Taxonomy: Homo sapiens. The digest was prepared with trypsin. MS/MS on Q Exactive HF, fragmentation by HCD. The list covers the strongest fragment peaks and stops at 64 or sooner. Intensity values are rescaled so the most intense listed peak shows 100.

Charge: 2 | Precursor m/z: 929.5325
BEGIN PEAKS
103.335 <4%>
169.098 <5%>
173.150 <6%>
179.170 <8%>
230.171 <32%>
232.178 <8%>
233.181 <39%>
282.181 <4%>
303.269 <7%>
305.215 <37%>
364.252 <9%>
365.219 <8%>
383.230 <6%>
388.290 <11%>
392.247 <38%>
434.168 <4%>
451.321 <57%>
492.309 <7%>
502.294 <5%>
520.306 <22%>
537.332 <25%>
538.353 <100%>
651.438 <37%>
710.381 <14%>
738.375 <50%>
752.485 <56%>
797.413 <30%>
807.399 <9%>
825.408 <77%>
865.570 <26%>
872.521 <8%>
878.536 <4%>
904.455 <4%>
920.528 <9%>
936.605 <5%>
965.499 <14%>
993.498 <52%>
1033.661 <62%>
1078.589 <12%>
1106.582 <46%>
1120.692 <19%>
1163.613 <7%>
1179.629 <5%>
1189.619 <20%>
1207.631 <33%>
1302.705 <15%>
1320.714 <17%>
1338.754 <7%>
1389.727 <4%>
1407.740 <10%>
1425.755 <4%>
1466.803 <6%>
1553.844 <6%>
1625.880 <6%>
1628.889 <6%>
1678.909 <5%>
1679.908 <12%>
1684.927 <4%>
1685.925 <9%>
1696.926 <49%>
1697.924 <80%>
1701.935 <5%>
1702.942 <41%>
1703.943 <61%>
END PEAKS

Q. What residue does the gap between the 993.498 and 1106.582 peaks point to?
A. Difference 113.084, in line with leucine or isoleucine (L/I) (residue mass 113.084).

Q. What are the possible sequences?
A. [TMTpro]-SQW[Dioxidation]SPALTISK[TMTpro]
Estimated confidence: probable

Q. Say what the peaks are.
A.
538.353,y2
825.408,b4
1033.661,y7
451.321,y1
752.485,y4
993.498,b6
738.375,b3
1106.582,b7
392.247,b1
305.215,intact tag
651.438,y3
1207.631,b8
797.413,a4
865.570,y5
520.306,b2
1189.619,b8-H2O
1120.692,y8
1320.714,b9
1302.705,b9-H2O
710.381,a3
965.499,a6
1078.589,a7
1407.740,b10
920.528,parent-H2O++
807.399,b4-H2O
364.252,a1
1338.754,y9
492.309,a2
383.230,int PALT
936.605,y6
502.294,b2-H2O
169.098,int PA
1179.629,a8
282.181,int PAL
1389.727,b10-H2O
904.455,b5-H2O
434.168,int QW[Dioxidation]S

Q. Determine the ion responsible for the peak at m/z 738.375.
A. The m/z 738.375 peak is b3, meaning the first 3 residues (SQW), charge 1+.